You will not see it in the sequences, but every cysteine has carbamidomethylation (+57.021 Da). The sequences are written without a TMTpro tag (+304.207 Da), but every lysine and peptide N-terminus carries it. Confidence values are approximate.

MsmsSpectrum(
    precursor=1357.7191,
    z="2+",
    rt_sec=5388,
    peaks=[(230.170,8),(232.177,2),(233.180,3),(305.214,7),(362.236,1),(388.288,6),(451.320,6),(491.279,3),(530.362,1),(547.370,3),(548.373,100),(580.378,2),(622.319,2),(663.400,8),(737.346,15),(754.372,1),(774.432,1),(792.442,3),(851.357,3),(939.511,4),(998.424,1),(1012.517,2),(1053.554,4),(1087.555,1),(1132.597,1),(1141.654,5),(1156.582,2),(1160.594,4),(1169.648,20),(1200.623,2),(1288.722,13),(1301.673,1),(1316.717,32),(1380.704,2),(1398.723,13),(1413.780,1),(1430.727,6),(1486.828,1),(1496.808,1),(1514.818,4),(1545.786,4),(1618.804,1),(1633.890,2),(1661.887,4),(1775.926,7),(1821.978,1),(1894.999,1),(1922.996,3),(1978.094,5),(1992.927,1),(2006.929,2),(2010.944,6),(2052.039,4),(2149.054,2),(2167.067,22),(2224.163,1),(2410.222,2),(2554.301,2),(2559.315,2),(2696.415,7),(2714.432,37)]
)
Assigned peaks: {"cleaved tag": 305.214, "b1": 362.236, "y1": 451.320, "b2": 491.279, "y2-H2O": 530.362, "y2": 548.373, "internal KF": 580.378, "b3": 622.319, "y3": 663.400, "b4": 737.346, "y4-H2O": 774.432, "y4": 792.442, "y5": 939.511, "y6": 1053.554, "a5": 1141.654, "b5": 1169.648, "y7": 1200.623, "a6": 1288.722, "y8": 1301.673, "b6": 1316.717, "y9-H2O": 1380.704, "y9": 1398.723, "b7": 1413.780, "a8": 1486.828, "b8-H2O": 1496.808, "b8": 1514.818, "y10": 1545.786, "a9": 1633.890, "b9": 1661.887, "b10": 1775.926, "a11": 1894.999, "b11": 1922.996, "y11": 1978.094, "b12": 2052.039, "b13-H2O": 2149.054, "b13": 2167.067, "y13": 2224.163, "prec": 2714.432}
Plausible peptides:
1. GEMDKFPTFNFEDPK (99%)
Molecular formula: C106[13C]21H191N21[15N]6O35S
Calculated mass: 2713.4243 Da
Precursor mass error: -0.2 ppm
Share of listed intensity explained: 84%
Stretches of unproven order: none

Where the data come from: The biological source of the sample is Rattus norvegicus. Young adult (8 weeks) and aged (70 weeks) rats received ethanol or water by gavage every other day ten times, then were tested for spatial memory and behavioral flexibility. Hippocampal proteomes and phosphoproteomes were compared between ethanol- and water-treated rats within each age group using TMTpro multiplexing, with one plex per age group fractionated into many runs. Digested with trypsin. Run on Q Exactive HF.